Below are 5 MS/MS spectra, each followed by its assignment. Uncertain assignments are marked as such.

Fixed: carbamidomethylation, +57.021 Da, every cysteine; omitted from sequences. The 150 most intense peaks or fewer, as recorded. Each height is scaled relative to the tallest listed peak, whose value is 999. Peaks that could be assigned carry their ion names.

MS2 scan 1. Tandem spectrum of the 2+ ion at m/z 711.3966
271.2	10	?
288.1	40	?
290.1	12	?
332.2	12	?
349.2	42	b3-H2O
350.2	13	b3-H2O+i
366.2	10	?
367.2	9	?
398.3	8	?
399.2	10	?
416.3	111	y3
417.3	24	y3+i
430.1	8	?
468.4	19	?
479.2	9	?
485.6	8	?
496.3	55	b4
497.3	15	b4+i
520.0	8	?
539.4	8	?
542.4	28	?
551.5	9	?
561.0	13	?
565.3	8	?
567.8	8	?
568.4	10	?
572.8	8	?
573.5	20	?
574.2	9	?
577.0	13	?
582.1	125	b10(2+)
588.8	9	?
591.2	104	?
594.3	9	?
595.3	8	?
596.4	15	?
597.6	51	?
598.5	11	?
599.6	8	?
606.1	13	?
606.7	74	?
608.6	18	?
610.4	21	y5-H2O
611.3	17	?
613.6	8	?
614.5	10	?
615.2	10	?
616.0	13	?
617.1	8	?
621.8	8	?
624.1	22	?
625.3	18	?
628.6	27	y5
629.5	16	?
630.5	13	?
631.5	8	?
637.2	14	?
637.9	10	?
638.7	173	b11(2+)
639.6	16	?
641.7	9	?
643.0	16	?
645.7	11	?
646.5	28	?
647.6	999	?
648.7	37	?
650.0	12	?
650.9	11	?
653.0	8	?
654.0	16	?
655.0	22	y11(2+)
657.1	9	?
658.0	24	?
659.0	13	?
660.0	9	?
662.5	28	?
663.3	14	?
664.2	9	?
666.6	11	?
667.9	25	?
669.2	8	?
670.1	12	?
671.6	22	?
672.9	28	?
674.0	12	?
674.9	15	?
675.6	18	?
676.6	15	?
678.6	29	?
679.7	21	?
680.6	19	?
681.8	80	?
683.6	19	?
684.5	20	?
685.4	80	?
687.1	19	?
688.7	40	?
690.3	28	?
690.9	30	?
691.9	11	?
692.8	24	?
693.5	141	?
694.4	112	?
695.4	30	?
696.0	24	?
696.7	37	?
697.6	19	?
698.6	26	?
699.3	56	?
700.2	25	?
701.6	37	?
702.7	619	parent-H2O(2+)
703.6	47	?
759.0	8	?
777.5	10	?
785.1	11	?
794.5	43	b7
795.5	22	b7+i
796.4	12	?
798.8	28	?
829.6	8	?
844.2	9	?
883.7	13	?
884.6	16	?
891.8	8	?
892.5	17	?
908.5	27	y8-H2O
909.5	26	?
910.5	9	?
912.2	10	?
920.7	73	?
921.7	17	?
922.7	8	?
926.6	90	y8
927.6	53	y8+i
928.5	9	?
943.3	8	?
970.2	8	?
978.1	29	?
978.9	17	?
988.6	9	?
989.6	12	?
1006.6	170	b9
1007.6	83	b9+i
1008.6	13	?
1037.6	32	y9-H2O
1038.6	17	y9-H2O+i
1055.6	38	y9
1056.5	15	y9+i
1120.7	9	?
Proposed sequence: LPREPSNPDRLK
Probability correct: 0.99
Also possible: none

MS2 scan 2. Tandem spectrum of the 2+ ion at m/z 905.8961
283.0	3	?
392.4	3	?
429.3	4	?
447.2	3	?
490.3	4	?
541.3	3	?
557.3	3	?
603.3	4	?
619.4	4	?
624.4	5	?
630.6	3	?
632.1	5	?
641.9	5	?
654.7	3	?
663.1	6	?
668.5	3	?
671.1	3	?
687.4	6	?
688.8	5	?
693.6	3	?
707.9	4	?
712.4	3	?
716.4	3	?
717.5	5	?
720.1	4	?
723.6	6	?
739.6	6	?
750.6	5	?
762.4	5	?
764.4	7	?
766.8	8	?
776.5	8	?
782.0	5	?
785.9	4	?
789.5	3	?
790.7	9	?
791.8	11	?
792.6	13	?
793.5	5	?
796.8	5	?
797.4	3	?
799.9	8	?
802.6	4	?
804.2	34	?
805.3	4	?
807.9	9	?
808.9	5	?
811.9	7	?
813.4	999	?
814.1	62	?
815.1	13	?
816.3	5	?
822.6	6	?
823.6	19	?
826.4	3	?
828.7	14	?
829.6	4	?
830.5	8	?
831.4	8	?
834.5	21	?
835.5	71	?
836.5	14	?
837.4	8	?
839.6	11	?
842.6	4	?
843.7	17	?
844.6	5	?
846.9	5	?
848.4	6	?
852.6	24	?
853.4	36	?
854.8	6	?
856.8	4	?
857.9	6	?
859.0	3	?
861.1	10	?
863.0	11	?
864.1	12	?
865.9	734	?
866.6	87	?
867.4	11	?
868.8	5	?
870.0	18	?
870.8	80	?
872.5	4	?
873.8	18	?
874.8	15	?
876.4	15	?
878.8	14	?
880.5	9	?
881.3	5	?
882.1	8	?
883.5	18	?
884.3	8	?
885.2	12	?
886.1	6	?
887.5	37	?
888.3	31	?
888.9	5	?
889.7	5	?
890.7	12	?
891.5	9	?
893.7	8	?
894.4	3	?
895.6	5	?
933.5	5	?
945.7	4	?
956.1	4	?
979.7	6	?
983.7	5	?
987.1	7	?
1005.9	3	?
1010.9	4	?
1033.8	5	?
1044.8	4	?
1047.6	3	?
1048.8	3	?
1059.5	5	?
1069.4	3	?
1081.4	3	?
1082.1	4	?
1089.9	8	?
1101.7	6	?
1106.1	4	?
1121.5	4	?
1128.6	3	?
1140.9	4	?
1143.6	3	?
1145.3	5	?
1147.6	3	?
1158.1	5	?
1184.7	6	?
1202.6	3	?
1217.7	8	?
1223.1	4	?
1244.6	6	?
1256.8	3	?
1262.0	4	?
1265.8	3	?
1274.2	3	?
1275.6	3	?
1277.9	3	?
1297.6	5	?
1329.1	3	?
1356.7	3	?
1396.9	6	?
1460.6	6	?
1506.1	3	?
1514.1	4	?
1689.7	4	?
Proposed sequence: no peptide assigned

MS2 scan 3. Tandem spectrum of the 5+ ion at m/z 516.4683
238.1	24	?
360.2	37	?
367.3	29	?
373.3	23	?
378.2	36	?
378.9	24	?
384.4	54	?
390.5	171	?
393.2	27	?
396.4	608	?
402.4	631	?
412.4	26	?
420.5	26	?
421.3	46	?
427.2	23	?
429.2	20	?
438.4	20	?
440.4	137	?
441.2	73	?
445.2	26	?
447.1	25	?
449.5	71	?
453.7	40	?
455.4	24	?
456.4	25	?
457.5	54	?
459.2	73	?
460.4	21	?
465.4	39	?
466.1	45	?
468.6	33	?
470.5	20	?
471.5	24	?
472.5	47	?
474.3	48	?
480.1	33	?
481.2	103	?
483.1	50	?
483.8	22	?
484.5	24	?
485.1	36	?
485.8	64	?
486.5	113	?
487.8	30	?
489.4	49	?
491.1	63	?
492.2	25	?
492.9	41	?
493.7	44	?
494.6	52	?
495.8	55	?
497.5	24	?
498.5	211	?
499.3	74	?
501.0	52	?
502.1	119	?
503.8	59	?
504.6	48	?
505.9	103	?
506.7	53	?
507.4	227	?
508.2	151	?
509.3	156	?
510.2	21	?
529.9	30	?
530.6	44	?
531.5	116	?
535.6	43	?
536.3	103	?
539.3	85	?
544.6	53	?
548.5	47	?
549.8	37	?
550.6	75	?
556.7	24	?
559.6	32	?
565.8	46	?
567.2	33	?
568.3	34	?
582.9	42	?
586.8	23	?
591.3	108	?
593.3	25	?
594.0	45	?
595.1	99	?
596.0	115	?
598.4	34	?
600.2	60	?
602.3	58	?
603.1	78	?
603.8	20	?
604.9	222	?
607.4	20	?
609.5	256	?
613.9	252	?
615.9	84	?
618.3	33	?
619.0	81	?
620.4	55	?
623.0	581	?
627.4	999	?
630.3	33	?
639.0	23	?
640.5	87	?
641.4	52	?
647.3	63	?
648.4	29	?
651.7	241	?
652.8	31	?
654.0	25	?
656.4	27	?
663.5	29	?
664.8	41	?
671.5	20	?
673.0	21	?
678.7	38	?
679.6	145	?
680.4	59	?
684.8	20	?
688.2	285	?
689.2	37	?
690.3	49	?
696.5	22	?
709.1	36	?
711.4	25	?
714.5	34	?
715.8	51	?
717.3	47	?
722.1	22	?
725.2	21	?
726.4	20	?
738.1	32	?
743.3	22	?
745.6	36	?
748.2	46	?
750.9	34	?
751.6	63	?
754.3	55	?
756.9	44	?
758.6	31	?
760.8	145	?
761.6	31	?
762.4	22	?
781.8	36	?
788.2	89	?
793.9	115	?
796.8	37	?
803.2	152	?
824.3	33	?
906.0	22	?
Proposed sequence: no peptide assigned

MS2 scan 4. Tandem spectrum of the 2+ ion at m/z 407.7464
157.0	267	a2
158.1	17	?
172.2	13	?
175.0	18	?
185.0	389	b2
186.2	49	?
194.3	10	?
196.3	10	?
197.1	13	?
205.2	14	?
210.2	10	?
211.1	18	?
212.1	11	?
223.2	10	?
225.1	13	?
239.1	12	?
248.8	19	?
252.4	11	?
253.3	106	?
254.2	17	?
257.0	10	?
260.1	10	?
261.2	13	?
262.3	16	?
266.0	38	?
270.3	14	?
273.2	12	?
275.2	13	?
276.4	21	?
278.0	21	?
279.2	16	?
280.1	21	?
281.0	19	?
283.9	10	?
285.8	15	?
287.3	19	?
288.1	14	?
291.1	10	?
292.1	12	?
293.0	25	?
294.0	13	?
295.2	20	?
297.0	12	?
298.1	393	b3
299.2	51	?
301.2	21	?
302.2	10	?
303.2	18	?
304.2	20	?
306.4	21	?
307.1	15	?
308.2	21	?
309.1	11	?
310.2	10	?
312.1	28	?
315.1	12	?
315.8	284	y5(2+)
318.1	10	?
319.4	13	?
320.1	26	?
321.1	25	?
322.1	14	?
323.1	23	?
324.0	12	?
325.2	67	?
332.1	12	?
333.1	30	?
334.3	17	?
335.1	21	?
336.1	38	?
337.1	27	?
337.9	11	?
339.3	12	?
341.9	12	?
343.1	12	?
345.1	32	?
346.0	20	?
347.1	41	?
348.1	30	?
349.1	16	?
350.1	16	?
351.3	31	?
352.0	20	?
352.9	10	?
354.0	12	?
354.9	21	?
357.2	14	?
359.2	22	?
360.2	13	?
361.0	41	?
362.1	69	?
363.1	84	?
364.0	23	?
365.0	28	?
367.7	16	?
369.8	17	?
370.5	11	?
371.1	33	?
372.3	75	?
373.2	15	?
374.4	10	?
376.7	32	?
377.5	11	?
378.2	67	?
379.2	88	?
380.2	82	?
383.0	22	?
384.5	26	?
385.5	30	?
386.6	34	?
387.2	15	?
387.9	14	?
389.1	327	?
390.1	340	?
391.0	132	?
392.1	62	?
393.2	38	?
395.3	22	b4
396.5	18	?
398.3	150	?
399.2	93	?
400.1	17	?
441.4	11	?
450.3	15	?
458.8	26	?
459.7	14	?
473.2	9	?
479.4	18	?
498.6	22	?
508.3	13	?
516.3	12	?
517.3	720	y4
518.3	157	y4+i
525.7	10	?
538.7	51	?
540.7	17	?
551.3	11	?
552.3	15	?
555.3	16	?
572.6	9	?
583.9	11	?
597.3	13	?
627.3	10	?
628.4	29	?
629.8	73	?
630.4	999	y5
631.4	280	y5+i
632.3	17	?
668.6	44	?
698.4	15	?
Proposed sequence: AILPCIK
Probability correct: 0.40
Also possible: AIIPCIK [0.40]

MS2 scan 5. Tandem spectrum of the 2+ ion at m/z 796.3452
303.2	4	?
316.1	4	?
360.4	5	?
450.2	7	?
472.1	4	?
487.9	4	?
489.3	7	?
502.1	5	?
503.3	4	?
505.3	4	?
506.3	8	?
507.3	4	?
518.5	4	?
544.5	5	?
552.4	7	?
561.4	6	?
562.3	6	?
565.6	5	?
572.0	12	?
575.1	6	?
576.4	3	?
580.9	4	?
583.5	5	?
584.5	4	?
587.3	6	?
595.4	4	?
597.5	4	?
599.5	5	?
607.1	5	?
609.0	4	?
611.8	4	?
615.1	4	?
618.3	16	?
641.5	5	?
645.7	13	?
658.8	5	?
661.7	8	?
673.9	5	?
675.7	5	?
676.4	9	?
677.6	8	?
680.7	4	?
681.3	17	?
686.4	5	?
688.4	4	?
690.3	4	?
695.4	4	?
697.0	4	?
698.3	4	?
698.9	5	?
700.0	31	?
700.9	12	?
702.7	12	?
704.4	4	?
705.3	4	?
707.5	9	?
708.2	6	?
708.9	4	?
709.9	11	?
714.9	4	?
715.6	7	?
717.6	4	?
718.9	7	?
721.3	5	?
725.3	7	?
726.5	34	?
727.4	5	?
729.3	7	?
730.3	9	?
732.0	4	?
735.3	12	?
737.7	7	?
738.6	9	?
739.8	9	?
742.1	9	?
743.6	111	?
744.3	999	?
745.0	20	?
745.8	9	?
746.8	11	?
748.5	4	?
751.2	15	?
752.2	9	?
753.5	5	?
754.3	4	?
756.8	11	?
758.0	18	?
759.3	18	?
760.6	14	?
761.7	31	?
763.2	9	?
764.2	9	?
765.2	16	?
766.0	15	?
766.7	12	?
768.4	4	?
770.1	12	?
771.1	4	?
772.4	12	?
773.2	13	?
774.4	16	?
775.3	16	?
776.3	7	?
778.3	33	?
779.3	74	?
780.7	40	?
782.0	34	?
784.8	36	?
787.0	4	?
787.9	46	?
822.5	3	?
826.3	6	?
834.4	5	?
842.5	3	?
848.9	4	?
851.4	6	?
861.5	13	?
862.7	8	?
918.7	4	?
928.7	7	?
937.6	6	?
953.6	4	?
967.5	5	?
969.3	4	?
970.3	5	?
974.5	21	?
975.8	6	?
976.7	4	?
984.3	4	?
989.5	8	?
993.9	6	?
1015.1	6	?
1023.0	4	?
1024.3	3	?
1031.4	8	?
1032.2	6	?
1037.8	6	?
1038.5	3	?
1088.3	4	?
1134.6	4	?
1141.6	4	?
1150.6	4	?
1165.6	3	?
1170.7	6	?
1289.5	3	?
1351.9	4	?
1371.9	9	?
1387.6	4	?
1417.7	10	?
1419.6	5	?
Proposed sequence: unidentified

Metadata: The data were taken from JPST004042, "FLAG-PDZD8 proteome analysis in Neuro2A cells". The biological material was derived from Mus musculus. The enzyme used for digestion was trypsin. MS used: LTQ Orbitrap. Low-resolution MS/MS; allow 0.5 m/z on fragment masses.